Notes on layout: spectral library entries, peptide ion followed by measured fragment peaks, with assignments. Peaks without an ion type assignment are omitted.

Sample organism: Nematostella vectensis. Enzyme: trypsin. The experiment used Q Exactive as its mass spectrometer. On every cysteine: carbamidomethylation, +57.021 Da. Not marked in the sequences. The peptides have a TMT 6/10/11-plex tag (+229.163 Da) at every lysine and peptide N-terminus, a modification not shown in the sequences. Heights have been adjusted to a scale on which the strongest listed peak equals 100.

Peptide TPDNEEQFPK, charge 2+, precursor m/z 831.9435
101.071: 10 Q immonium
120.080: 4 F immonium
230.169: 100 intact tag
303.222: 20 a1
331.216: 37 b1
376.274: 20 y1
473.327: 54 y2
543.296: 18 b3
620.394: 10 y3
877.490: 4 y5
915.419: 5 b6
1043.475: 7 b7
1332.650: 8 y9
Probability: 0.99

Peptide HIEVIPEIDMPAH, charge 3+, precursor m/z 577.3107
102.055: 9 E immonium
104.053: 2 M immonium
110.071: 28 H immonium
156.076: 59 y1
169.097: 3 internal-PA
199.107: 15 internal-PE-CO
227.102: 24 internal-PE
227.113: 9 y2
229.117: 3 internal-EV
230.169: 12 intact tag
240.659: 4 b2++
243.133: 2 internal-IE
306.155: 3 y3-H2O
324.165: 38 y3
339.232: 4 a1
340.185: 4 internal-IPE
344.126: 1 internal-DMP
367.228: 28 b1
446.202: 1 y8-H2O++
452.318: 2 a2
480.311: 12 b2
511.753: 2 y9++
570.231: 5 y5
581.358: 11 a3
586.251: 3 internal-PEIDM
609.353: 100 b3
680.427: 12 a4
683.315: 7 y6
708.421: 44 b4
793.510: 2 a5
812.354: 3 y7
821.505: 6 b5
909.410: 29 y8
Probability: 0.99

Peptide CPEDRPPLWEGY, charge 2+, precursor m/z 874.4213
102.055: 7 E immonium
133.043: 15 C(cam) immonium
136.076: 15 Y immonium
159.091: 32 W immonium
182.080: 10 y1
230.170: 100 intact tag
239.103: 6 y2
308.196: 8 internal-PPL
316.128: 14 internal-WE
362.205: 79 a1
390.200: 95 b1
484.228: 41 b6-NH3++
498.230: 9 internal-PEDR
532.755: 14 b7-NH3++
597.810: 11 b8++
616.294: 17 b3
623.318: 7 internal-PPLWE
690.850: 16 b9++
731.323: 39 b4
783.881: 11 b11++
861.412: 48 y7
870.397: 33 b5-NH3
887.420: 10 b5
1000.493: 9 y8-NH3
1017.513: 52 y8
1132.540: 23 y9
1177.580: 20 b8-NH3
1358.635: 94 y11
1509.733: 36 b10
Probability: 0.99